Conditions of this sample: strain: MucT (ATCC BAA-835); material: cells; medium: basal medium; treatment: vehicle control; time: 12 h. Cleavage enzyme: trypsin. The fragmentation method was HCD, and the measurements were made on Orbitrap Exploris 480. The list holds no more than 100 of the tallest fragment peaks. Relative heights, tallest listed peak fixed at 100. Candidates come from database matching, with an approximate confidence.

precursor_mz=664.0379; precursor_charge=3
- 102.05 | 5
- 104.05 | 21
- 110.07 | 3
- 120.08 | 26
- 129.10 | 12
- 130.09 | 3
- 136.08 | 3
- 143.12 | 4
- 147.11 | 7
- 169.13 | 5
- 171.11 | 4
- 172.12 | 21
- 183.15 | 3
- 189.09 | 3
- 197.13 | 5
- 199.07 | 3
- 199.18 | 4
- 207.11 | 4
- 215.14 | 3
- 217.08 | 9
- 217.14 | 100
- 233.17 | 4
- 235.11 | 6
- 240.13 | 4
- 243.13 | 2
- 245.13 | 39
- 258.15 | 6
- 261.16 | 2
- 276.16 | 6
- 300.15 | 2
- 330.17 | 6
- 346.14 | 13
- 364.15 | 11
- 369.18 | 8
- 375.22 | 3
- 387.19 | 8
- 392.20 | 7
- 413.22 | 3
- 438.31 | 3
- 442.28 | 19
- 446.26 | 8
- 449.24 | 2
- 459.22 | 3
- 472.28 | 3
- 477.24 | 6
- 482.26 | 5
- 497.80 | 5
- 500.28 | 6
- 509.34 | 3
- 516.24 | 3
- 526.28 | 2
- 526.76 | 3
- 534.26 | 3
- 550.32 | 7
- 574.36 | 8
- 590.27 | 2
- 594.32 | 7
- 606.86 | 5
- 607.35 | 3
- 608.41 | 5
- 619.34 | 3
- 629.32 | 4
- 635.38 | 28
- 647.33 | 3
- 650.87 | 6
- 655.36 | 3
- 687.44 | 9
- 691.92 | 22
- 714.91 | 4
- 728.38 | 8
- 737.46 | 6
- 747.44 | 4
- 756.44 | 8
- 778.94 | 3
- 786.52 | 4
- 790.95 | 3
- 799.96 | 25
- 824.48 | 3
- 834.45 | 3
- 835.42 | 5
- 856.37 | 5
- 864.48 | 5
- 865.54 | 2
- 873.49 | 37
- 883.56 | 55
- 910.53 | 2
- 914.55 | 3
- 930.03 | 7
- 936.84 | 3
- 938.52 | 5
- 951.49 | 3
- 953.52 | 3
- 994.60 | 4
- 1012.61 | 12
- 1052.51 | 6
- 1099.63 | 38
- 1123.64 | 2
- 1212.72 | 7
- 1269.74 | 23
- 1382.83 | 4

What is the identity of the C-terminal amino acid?
K, lysine.

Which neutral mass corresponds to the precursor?
Computed: 1989.092 Da. Method: (m/z − 1.00728) × 3.

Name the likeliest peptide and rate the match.
MLFSELGLSEPVLKAVEK - 0.99

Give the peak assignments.
y1 147.11
y2 276.16
y3 375.22
y4 446.26
y5 574.36
y6 687.44
y8 883.56
y8^2 442.28
y9 1012.61
y10 1099.63
y10^2 550.32
y11 1212.72
y11^2 606.86
y12 1269.74
y12^2 635.38
y13 1382.83
y13^2 691.92
y14^2 756.44
y15^2 799.96
y16^2 873.49
y17^2 930.03
b2 245.13
b3 392.20
y1-H2O 129.10
y1-NH3 130.09
y2-H2O 258.15
y9-H2O 994.60
y9-H2O^2 497.80
y14-H2O^2 747.44
y15-H2O^2 790.95
y16-H2O^2 864.48
b5-H2O 590.27
a2 217.14
internal LG-CO 143.12
internal PV-CO 169.13
internal LG 171.11
internal PV 197.13
internal FS-CO 207.11
internal EL-CO 215.14
internal LF-CO 233.17
internal FS 235.11
internal EL 243.13
internal LF 261.16
internal ELG 300.15
internal SEL 330.17
internal FSE-H2O 346.14
internal FSE 364.15
internal SELG 387.19
internal PVLK 438.31
internal LFSE 477.24
internal PVLKAV 608.41
Imm-E 102.05
Imm-M 104.05
Imm-F 120.08

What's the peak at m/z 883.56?
m/z 883.56 is assigned as y8, that is, the last 8 residues (PVLKAVEK), charge 1+.